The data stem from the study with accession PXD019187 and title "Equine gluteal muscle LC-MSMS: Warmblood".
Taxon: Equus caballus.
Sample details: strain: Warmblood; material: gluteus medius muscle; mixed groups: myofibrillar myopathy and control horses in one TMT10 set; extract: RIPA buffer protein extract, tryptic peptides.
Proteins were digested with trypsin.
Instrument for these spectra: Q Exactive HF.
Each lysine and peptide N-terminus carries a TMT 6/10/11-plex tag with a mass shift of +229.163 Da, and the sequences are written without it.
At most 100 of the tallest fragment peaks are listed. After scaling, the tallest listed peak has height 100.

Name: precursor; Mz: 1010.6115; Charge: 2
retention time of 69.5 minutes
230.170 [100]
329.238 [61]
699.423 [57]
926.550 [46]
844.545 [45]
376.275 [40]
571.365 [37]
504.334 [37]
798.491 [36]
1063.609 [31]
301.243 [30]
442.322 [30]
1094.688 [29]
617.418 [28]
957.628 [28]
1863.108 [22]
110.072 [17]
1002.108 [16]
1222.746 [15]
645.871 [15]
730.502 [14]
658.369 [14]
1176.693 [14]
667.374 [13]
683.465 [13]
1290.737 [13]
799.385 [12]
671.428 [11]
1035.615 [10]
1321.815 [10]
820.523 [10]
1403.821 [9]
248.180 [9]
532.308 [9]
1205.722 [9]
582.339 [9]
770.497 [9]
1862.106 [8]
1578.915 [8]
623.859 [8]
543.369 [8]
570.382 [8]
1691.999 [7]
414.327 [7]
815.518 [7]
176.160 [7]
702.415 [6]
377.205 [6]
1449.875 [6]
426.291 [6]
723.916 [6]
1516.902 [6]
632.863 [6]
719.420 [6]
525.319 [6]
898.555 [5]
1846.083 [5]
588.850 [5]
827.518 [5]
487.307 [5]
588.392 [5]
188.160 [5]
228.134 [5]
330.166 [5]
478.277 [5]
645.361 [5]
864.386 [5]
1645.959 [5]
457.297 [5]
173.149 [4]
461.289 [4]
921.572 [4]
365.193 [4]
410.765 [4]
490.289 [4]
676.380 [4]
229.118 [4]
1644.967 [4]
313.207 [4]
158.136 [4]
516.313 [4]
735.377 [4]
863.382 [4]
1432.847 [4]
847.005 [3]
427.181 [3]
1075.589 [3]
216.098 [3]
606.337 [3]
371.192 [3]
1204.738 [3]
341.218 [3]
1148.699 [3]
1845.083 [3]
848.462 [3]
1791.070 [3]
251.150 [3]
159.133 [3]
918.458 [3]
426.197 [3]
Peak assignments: {"376.275": "y1+ +K", "504.334": "y2+ +Q", "617.418": "y3+ +L", "730.502": "y4+ +L", "844.545": "y5+ +N", "957.628": "y6+ +I", "1094.688": "y7+ +H", "1222.746": "y8+ +Q", "1321.815": "y9+ +V", "1449.875": "y10+ +Q", "1578.915": "y11+ +E", "1691.999": "y12+ +I", "329.238": "b1+ +V", "442.322": "b2+ +I", "571.365": "b3+ +E", "699.423": "b4+ +Q", "798.491": "b5+ +V", "926.550": "b6+ +Q", "1063.609": "b7+ +H", "532.308": "b7++", "1176.693": "b8+ +I", "588.850": "b8++", "1290.737": "b9+ +N", "645.871": "b9++", "1403.821": "b10+ +L", "702.415": "b10++", "1516.902": "b11+ +L", "1644.967": "b12+ +Q", "487.307": "y2-NH3+", "827.518": "y5-NH3+", "1205.722": "y8-NH3+", "1432.847": "y10-NH3+", "301.243": "a1+", "414.327": "a2+", "543.369": "a3+", "671.428": "a4+", "770.497": "a5+", "898.555": "a6+", "1035.615": "a7+", "1148.699": "a8+", "1002.108": "precursor-NH3++", "228.134": "internal QV", "251.150": "internal HI", "341.218": "internal INL", "365.193": "internal VQH", "371.192": "internal IEQ", "478.277": "internal VQHI", "110.072": "imm(H)", "230.170": "intact tag", "1645.959": "b12+ isotope"}
Candidate: VIEQVQHINLLQK
Chance of being right: 0.99
Molecular formula: C86[13C]8H160N22[15N]2O24
Calculated monoisotopic mass: 2019.2246 Da
Precursor error: -8.0 ppm
Matched intensity: 76%
Backbone bonds with an ion: 12 of 12
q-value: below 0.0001
From protein: Fibrinogen alpha chain (FGA, A0A3Q2HTG2)
Species: Equus caballus